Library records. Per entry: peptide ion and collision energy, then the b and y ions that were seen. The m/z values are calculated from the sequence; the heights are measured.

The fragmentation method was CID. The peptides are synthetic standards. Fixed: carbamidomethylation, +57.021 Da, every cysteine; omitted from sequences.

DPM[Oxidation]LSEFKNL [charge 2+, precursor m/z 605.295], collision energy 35
325.679 2 y5^2+
425.737 4 y7^2+
521.308 42 y4
539.747 76 b9^2+
560.238 27 b5
650.351 28 y5
689.281 20 b6
737.383 100 y6
836.349 67 b7
850.467 38 y7
964.444 74 b8
997.502 9 y8
1078.487 22 b9
1094.555 1 y9

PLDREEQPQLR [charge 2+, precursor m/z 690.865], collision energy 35
211.144 3 b2
288.203 3 y2
306.161 1 b5^2+
321.190 1 y5^2+
326.171 4 b3
370.682 1 b6^2+
416.262 7 y3
434.712 5 b7^2+
482.272 15 b4
483.238 6 b8^2+
513.314 38 y4
528.283 100 y8^2+
547.267 7 b9^2+
585.797 15 y9^2+
603.809 6 b10^2+
611.315 16 b5
641.373 67 y5
642.339 28 y10^2+
740.357 56 b6
770.416 15 y6
868.416 46 b7
899.458 24 y7
965.469 5 b8
1093.527 9 b9
1170.586 2 y9
1206.611 18 b10

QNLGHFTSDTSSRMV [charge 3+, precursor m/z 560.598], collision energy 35
203.118 2 y3^2+
243.109 4 b2
246.634 1 y4^2+
249.127 3 y2
275.640 1 b5^2+
290.150 4 y5^2+
340.673 22 y6^2+
349.174 22 b6^2+
356.193 4 b3
398.187 3 y7^2+
399.698 7 b7^2+
405.228 9 y3
413.214 2 b4
441.703 5 y8^2+
443.214 6 b8^2+
492.227 100 y9^2+
492.260 100 y4
500.728 15 b9^2+
550.273 8 b5
551.252 35 b10^2+
565.761 4 y10^2+
579.292 74 y5
594.768 6 b11^2+
634.290 2 y11^2+
638.284 1 b12^2+
662.801 24 y12^2+
680.340 53 y6
697.342 2 b6
716.334 9 b13^2+
719.343 32 y13^2+
776.365 8 y14^2+
781.854 28 b14^2+
795.367 22 y7
798.389 3 b7
882.399 28 y8
885.421 2 b8
983.446 27 y9
1000.448 2 b9
1101.496 1 b10
1130.515 2 y10

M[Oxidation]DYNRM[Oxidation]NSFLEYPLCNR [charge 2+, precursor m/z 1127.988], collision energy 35
426.133 1 b3
449.193 1 y3
522.697 1 b8^2+
540.176 2 b4
562.277 1 y4
596.232 1 b9^2+
659.329 11 y5
696.277 3 b5
717.295 1 b11^2+
780.353 1 y12^2+
822.393 36 y6
843.312 2 b6
847.353 2 b13^2+
858.403 2 y13^2+
903.895 1 b14^2+
915.425 2 y14^2+
951.435 7 y7
957.355 2 b7
996.956 100 y15^2+
1040.932 3 b16^2+
1044.387 2 b8
1054.470 10 y16^2+
1191.456 2 b9
1211.588 3 y9
1298.620 7 y10
1304.540 1 b10
1412.663 3 y11
1433.582 14 b11
1559.698 1 y12
1596.646 7 b12
1715.799 1 y13
1806.783 1 b14
1966.813 1 b15

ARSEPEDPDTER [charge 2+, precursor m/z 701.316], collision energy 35
228.146 1 b2
304.162 1 y2
315.178 1 b3
393.175 1 b7^2+
405.209 19 y3
431.183 1 y7^2+
444.220 9 b4
479.709 1 y8^2+
499.215 1 b9^2+
520.236 1 y4
541.273 1 b5
587.747 1 y10^2+
614.260 1 b11^2+
617.289 99 y5
665.797 1 y11^2+
670.315 11 b6
732.316 3 y6
785.342 100 b7
861.358 1 y7
882.395 1 b8
958.411 12 y8
997.422 14 b9
1087.454 1 y9
1098.470 1 b10
1174.486 2 y10
1227.512 4 b11

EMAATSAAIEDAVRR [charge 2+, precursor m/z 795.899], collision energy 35
261.090 3 b2
331.220 1 y2
332.127 4 b3
403.165 2 b4
429.743 2 y7^2+
430.288 3 y3
465.262 6 y8^2+
500.780 13 y9^2+
501.326 69 y4
504.212 4 b5
544.296 13 y10^2+
591.244 3 b6
594.820 12 y11^2+
616.353 36 y5
630.339 17 y12^2+
662.281 12 b7
665.857 31 y13^2+
731.378 100 y14^2+
733.319 19 b8
745.395 11 y6
846.403 6 b9
858.479 4 y7
929.516 8 y8
975.445 7 b10
1000.553 4 y9
1087.585 5 y10
1090.472 13 b11
1161.509 2 b12
1188.633 4 y11
1259.670 5 y12
1260.578 3 b13
1330.707 8 y13
1416.679 30 b14
1461.748 5 y14

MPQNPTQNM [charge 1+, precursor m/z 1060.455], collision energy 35
357.159 4 b3
392.160 3 y3
471.202 26 b4
493.208 3 y4
568.255 5 b5
590.260 100 y5
669.302 18 b6
704.303 45 y6
797.361 68 b7
832.362 17 y7
911.404 44 b8
929.415 33 y8

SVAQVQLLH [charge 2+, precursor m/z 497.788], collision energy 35
156.077 12 y1
187.108 32 b2
258.145 10 b3
269.161 9 y2
305.190 1 y5^2+
369.219 4 y6^2+
382.245 22 y3
386.203 11 b4
404.737 87 y7^2+
454.272 5 y8^2+
485.272 22 b5
510.303 31 y4
609.372 48 y5
613.330 9 b6
726.414 5 b7
737.430 21 y6
808.468 100 y7
839.499 9 b8